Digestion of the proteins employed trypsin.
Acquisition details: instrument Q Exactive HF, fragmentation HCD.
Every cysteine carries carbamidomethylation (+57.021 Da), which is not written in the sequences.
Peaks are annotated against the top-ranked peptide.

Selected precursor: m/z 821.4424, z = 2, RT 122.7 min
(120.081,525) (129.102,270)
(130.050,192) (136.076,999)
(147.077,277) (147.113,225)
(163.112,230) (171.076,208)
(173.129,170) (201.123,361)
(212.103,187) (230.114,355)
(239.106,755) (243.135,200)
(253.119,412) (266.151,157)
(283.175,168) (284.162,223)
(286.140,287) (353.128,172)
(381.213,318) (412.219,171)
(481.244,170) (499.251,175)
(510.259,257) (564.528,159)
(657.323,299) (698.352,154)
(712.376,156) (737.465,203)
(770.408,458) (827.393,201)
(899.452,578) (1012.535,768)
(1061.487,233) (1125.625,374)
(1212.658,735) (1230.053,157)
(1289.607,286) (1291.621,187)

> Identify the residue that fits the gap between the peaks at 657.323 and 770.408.
That is a gap of 113.085, so it matches leucine or isoleucine (L/I) (residue mass 113.084).

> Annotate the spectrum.
120.08 imm(F), 129.10 y1-H2O, 147.11 y1, 173.13 a2, 201.12 b2, 212.10 int(TQ-H2O), 230.11 int(TQ), 243.14 int(IE), 284.16 b3-H2O, 381.21 y3, 412.22 b4-H2O, 499.25 b5-H2O, 510.26 y4, 657.32 y5, 712.38 y12-H2O++, 770.41 y6, 899.45 y7, 1012.54 y8, 1125.63 y9, 1212.66 y10

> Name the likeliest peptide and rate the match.
#1 LSTQSLIELFESFK (confidence 99%)

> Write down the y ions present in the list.
y1, y3, y4, y5, y6, y7, y8, y9 and y10.

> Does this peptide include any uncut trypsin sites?
The peptide contains none.

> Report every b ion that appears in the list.
b2.

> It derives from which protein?
Clathrin heavy chain 1 (CLTC, Q00610), residues 693 to 706.